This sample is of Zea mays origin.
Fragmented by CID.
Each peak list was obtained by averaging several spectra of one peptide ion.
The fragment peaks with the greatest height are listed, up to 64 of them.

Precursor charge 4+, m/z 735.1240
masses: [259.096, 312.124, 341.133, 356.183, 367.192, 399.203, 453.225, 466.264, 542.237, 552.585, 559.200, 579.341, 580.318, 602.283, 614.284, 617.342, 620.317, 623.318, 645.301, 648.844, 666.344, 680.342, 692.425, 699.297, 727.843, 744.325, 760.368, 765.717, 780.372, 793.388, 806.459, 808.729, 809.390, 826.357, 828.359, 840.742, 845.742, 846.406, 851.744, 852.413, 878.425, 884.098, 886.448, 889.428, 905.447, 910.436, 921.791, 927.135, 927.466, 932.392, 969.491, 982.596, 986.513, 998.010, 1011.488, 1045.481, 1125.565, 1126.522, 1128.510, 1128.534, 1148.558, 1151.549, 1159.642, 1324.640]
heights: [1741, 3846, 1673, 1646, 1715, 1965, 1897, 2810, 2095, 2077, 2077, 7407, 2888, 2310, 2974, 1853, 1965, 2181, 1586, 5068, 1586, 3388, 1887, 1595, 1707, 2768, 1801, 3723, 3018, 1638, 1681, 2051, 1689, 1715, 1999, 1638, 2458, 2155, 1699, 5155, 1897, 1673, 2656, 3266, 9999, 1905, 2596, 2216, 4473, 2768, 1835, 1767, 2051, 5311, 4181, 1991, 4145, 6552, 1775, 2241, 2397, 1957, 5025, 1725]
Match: ASLLEENWGKPPGHLNSDGENLLVYGK 0.99
Modifications: none; Chemical formula: C131H201N35O42; Calculated monoisotopic mass: 2936.4668 Da; Share of listed intensity explained: 32%; Bond coverage: 13 of 26
Fragment assignments: 367.192 [y_3+] | 466.264 [y_4+] | 559.200 [EENW internal] | 579.341 [y_5+] | 692.425 [y_6+] | 765.717 [y_21+++] | 806.459 [y_7+] | 808.729 [y_22+++] | 851.744 [y_23+++] | 889.428 [y_24+++] | 905.447 [y_17++] | 927.135 [y_25+++] | 927.466 [y_25+++ 13C] | 969.491 [y_18++] | 998.010 [y_19++] | 1128.534 [b_10+] | 1324.640 [y_24-H2O++]